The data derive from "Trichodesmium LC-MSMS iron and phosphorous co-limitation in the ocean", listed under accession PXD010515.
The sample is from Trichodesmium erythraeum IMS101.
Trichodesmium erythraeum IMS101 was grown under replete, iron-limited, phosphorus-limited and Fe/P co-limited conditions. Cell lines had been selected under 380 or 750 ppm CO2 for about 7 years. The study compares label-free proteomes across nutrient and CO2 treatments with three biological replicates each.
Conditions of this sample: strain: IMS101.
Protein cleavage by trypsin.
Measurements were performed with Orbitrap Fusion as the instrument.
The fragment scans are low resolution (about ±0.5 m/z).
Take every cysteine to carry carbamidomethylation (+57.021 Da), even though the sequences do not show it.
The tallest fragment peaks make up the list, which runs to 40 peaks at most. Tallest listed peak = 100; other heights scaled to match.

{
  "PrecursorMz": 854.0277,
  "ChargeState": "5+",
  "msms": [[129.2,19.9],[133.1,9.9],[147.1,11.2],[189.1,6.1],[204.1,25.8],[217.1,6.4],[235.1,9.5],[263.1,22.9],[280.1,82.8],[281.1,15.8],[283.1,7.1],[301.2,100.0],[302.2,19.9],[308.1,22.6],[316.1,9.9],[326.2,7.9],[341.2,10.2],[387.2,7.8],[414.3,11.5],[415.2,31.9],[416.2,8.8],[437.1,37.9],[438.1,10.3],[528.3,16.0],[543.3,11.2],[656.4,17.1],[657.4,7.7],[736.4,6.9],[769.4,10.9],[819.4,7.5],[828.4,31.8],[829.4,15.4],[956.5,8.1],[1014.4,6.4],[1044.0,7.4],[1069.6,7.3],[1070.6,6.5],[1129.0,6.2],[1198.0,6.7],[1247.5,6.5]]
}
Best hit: CFEVTDETLHTVFNHLYTQGVAFDQMILKPSMVIPGK
Reliability: 0.90
Mods: only the fixed ones
Chemical formula: C193H297N47O56S3
Theoretical neutral mass: 4265.0999 Da
Bonds covered: 9 of 36
Observed mass: 4265.102 Da
Order taken from the database: C1-F2, V4-I27, P30-V33
Peak annotations:
mz,ion
129.2,y1-H2O
133.1,a1
147.1,y1
204.1,y2
280.1,a2
283.1,y3-H2O
301.2,y3
308.1,b2
414.3,y4
415.2,y8++
437.1,b3
438.1,b3 13C
769.4,y21-H2O+++ or y21-NH3+++
828.4,y8
829.4,y8 13C
956.5,y9
1069.6,y10